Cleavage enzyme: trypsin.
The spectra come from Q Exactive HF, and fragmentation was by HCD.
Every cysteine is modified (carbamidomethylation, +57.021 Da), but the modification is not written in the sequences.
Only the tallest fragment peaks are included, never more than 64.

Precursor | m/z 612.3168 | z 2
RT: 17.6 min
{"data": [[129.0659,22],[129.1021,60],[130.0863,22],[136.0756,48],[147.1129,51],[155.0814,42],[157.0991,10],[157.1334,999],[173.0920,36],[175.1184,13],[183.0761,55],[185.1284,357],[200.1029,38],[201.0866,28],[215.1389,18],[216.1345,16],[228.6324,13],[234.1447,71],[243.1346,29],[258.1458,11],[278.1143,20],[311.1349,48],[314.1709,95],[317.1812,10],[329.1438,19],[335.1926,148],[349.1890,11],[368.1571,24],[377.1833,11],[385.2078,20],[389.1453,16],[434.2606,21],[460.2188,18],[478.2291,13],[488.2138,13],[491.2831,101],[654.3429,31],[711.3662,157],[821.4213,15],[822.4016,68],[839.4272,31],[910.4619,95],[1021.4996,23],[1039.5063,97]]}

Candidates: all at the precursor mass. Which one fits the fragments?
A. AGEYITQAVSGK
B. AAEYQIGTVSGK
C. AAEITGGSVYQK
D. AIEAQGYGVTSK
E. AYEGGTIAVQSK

Best fit: D

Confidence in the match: 0.99
Peaks accounted for: 129.1021 -> y1-18; 130.0863 -> y1-17; 136.0756 -> Y immonium; 147.1129 -> y1; 157.1334 -> a2; 173.0920 -> internal-EA-28; 183.0761 -> internal-EA-18; 185.1284 -> b2; 200.1029 -> internal-AQ; 201.0866 -> internal-EA; 215.1389 -> internal-IE-28; 216.1345 -> y2-18; 234.1447 -> y2; 243.1346 -> internal-IE; 258.1458 -> internal-GVT; 278.1143 -> internal-GYG; 311.1349 -> internal-EAQ-18; 314.1709 -> b3; 317.1812 -> y3-18; 329.1438 -> internal-EAQ; 335.1926 -> y3; 377.1833 -> internal-GYGV; 385.2078 -> b4; 434.2606 -> y4; 491.2831 -> y5; 654.3429 -> y6; 711.3662 -> y7; 821.4213 -> y8-18; 822.4016 -> y8-17; 839.4272 -> y8; 910.4619 -> y9; 1021.4996 -> y10-18; 1039.5063 -> y10